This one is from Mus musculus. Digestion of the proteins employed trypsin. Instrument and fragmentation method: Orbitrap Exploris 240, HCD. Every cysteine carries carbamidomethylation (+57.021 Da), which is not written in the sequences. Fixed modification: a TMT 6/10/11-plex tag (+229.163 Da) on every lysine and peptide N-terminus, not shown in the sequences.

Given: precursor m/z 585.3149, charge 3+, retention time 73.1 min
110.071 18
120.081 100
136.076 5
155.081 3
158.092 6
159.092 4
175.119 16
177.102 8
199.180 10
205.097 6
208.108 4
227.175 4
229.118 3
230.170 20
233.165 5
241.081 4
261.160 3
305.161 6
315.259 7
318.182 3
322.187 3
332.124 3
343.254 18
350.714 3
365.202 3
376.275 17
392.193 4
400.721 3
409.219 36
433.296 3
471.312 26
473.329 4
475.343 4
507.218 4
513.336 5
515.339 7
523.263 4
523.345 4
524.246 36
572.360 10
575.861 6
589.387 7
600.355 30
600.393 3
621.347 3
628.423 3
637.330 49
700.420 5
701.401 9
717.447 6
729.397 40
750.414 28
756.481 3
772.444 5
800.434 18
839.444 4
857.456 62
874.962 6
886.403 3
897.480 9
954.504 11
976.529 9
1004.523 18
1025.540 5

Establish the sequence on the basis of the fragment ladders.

The neutral mass of the precursor (m/z 585.3149, 3+) is 1752.923 Da.

Take water plus a proton (19.018) as the start and read the y series from the C-terminus:
y1 175.119: +156.101 = R
y2 322.187: +147.068 = F
y3 409.219: +87.032 = S
y4 524.246: +115.027 = D
y5 637.330: +113.084 = L/I
y6 750.414: +113.084 = L/I
y7 897.480: +147.066 = F
y8 954.504: +57.024 = G
y9 1025.540: +71.036 = A
From the last y ion to the whole peptide (MH+): 728.39 = an unresolved gap

Reading from the N-terminal end, the b series starts at a proton (1.007):
b1 343.254: +342.247 = L/I with the terminal +229.16
b2 471.312: +128.058 = Q
b3 600.355: +129.043 = E
b4 729.397: +129.042 = E
b5 800.434: +71.037 = A
b6 857.456: +57.022 = G
b7 1004.523: +147.067 = F

The matched peptide reads IQEEAGFLIDSFR and has a calculated mass of 1752.925 Da. Telling L from I takes more than these masses.

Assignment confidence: near certain, 99%
Marked peaks:
120.08  imm(F)
158.09  y1-NH3
175.12  y1
177.10  int. GF-CO
199.18  int. LI-CO
205.10  int. GF
227.18  int. LI
229.12  int. ID
230.17  cleaved tag
233.17  int. FL-CO
261.16  int. FL
305.16  y2-NH3
315.26  a1
318.18  int. GFL
322.19  y2
343.25  b1
392.19  y3-NH3
409.22  y3
471.31  b2
507.22  y4-NH3
524.25  y4
572.36  a3
600.36  b3
637.33  y5
701.40  a4
729.40  b4
750.41  y6
772.44  a5
800.43  b5
839.44  b6-H2O
857.46  b6
897.48  y7
954.50  y8
976.53  a7
1004.52  b7
1025.54  y9